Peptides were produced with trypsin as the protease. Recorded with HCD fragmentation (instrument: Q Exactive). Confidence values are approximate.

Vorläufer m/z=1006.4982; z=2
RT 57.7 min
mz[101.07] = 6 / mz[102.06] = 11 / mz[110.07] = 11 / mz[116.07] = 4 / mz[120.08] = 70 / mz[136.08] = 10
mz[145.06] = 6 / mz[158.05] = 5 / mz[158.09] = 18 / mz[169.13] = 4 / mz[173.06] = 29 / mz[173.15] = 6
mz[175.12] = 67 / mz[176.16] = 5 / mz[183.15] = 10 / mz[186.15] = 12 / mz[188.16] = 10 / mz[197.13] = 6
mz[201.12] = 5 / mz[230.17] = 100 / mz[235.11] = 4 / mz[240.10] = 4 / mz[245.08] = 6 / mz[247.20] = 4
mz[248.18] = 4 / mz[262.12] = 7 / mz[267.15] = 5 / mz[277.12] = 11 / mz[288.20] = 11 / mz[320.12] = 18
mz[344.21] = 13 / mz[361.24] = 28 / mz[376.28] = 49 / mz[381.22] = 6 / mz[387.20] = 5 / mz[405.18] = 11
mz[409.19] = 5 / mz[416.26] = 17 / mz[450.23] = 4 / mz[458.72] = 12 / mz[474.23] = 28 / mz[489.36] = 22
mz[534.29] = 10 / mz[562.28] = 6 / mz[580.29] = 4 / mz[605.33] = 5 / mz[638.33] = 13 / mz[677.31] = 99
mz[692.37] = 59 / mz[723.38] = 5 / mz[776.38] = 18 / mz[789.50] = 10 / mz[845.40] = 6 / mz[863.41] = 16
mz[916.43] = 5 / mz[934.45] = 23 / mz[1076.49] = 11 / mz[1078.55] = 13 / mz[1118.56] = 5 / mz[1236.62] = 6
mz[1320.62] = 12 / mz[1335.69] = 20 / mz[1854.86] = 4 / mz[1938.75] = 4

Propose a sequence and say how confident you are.
(tmt)-NW(diox)DVSAALSDFEQLR
Estimated confidence: fairly high

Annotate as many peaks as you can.
230.17 tag ion
677.31 b3
120.08 Imm-F
175.12 y1
692.37 y5
934.45 b6
1335.69 y12
158.09 y1-NH3
776.38 b4
416.26 y3
863.41 b5
1078.55 y9
344.21 b1
1320.62 b10
102.06 Imm-E
288.20 y2
405.18 FEQ internal
277.12 FE internal
534.29 a2
562.28 b2
845.40 b5-H2O
101.07 Imm-Q
1236.62 y11
1118.56 b8
916.43 b6-H2O
201.12 LS internal

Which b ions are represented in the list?
b1, b2, b3, b4, b5, b6, b8 and b10.

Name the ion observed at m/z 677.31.
For m/z 677.31, the assignment is b3: the first 3 residues (NWD), charge 1+.

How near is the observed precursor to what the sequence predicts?
We calculate m/z 1006.4998, so the error is -1.6 ppm.